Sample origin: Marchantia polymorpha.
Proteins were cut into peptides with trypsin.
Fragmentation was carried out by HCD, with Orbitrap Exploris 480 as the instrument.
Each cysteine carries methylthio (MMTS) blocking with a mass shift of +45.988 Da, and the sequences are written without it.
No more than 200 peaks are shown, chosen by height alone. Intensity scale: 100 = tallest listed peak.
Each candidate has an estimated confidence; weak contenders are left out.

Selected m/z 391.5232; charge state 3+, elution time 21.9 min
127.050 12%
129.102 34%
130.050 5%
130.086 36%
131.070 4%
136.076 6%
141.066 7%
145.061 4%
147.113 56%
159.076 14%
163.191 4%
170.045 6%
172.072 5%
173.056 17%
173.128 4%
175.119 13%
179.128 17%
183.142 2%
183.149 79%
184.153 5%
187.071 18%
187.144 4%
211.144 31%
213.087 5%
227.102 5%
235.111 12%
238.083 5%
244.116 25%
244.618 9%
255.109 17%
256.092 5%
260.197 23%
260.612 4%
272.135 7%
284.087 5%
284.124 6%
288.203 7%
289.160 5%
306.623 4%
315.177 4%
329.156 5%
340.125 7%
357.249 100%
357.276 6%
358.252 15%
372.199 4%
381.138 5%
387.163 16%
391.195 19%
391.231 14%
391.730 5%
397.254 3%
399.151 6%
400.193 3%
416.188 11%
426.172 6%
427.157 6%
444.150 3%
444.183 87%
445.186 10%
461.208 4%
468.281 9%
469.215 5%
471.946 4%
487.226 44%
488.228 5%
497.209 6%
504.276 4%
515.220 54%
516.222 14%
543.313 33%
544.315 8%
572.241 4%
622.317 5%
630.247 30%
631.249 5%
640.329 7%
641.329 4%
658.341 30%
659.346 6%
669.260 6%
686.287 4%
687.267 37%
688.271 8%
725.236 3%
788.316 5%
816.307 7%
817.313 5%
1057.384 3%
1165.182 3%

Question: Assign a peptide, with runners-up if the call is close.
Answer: DRDGADGEPIK (0.99)

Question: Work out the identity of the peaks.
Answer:
357.249 → y3
444.183 → b4
183.149 → internal PI-28
147.113 → y1
515.220 → b5
487.226 → a5
687.267 → b7
130.086 → y1-17
129.102 → y1-18
543.313 → y5
211.144 → internal PI
658.341 → y6
630.247 → b6
260.197 → y2
187.071 → internal AD
179.128 → y3^2
255.109 → b2-17
173.056 → internal DG
387.163 → b3
358.252 → y3 isotope
159.076 → internal AD-28
516.222 → b5 isotope
416.188 → a4
445.186 → b4 isotope
468.281 → y4-18
688.271 → b7 isotope
544.315 → y5 isotope
272.135 → b2
816.307 → b8
640.329 → y6-18
659.346 → y6 isotope
427.157 → b4-17
426.172 → b4-18
669.260 → b7-18
399.151 → internal DGEP
497.209 → b5-18
284.124 → internal GEP
184.153 → internal PI-28 isotope
227.102 → internal EP
488.228 → a5 isotope
631.249 → b6 isotope
817.313 → b8 isotope
788.316 → a8
329.156 → internal RDG
306.623 → b6-18^2
641.329 → y6-18 isotope
145.061 → internal DG-28
400.193 → internal RDGA

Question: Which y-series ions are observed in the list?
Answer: y1, y2, y3, y5 and y6.

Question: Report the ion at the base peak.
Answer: m/z 357.249, ion y3, the last 3 residues (PIK), charge 1+.

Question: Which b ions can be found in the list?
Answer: b2, b3, b4, b5, b6, b7 and b8.

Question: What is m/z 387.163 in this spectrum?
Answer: The ion at m/z 387.163 is b3, corresponding to the first 3 residues (DRD), charge 1+.